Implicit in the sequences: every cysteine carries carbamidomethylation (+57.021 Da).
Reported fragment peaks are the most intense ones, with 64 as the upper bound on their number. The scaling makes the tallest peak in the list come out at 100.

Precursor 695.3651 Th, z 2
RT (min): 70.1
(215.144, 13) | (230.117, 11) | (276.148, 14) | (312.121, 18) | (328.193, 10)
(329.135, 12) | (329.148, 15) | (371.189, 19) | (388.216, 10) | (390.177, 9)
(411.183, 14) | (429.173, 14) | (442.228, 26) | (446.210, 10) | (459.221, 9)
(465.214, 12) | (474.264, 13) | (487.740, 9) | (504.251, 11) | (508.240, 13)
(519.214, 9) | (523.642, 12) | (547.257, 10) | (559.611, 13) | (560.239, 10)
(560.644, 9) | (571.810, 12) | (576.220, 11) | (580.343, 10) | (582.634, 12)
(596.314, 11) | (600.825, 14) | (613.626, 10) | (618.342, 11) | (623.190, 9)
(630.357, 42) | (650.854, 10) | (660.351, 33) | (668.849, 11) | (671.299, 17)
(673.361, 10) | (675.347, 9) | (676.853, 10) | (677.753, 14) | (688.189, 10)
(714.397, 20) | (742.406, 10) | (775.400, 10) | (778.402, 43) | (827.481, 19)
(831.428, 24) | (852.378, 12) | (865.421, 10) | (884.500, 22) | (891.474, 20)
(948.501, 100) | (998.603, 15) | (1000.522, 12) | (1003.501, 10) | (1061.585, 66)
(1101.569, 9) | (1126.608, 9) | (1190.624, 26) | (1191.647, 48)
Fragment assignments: {"948.501": "y8", "1061.585": "y9", "778.402": "y6", "1190.624": "y10", "442.228": "b4", "884.500": "y8-CH4SO", "714.397": "y6-CH4SO", "891.474": "y7", "371.189": "int. QEL", "827.481": "y7-CH4SO", "312.121": "b3-NH3", "329.148": "b3", "650.854": "y11-H2O^2+"}
Call: AQELGLM[Oxidation]ELLEK
Confidence in the match: high, 90%
Modifications: oxidation on M7
Formula: C60H104N14O21S
Calculated monoisotopic mass: 1388.7221 Da
Precursor error: -4.7 ppm
Bonds covered: 5 of 11
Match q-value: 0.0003
Protein: IQ motif containing GTPase activating protein 3 (IQGAP3, A0AAF6DLK2)
Residues whose order the peaks leave open: A1-Q2, M7-K12

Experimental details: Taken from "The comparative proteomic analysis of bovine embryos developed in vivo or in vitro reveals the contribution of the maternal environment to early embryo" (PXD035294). Taxonomy: Bos taurus. Experimental condition: material: pool of 4 embryos; time: blastocyst. Protease: trypsin. Recorded on timsTOF.